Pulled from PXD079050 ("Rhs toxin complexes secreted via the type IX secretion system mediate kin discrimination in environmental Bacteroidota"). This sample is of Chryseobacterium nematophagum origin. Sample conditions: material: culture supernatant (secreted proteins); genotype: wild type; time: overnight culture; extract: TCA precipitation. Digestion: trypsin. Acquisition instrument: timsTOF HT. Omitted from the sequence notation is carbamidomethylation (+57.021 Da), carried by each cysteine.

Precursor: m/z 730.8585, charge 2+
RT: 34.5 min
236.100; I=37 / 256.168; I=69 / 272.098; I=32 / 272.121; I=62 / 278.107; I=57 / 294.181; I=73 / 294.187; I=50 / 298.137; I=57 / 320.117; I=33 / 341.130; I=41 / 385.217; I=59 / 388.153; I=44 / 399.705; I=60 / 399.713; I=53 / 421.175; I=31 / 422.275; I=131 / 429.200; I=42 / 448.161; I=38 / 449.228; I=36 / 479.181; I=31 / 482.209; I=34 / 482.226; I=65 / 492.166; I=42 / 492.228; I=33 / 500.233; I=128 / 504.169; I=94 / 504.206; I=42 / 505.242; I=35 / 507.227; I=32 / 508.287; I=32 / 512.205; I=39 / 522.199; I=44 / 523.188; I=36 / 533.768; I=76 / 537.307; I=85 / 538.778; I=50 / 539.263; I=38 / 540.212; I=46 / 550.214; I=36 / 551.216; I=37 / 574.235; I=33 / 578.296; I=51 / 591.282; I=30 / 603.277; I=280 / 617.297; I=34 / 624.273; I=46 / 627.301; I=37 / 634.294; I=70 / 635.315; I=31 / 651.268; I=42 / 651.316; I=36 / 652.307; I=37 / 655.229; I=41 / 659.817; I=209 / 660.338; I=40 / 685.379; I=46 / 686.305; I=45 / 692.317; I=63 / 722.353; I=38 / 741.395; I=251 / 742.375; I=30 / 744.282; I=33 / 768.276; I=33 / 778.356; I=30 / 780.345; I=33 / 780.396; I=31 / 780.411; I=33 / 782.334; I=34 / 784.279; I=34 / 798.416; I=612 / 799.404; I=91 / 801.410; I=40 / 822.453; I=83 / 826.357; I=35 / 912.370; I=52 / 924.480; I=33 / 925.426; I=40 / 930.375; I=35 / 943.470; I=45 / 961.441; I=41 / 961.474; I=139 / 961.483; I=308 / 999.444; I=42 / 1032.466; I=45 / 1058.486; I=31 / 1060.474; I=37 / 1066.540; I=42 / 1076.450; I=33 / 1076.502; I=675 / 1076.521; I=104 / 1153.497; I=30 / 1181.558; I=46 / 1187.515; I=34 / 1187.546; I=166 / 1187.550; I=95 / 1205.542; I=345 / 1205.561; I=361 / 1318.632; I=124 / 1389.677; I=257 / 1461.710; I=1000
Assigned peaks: 294.18 = y2, 422.28 = y3, 537.31 = y4, 741.40 = y6, 798.42 = y7, 399.71 = y7²⁺, 961.47 = y8, 1076.50 = y9, 1205.54 = y10, 603.28 = y10²⁺, 1318.63 = y11, 659.82 = y11²⁺, 1389.68 = y12, 256.17 = b3, 500.23 = b5, 780.41 = y7-H2O, 943.47 = y8-H2O, 1058.49 = y9-H2O, 1187.55 = y10-H2O, 651.32 = y11-NH3²⁺, 482.23 = b5-H2O, 722.35 = p-NH3²⁺, 429.20 = internal AIEN[Deamidated]
Plausible peptides:
* AAIEN[Deamidated]YGGFDKFK 99%
Mods: deamidation on N5
Mass error: +2.8 ppm
Explained intensity: 44%
Bonds covered: 10 of 12
Observed mass: 1459.702 Da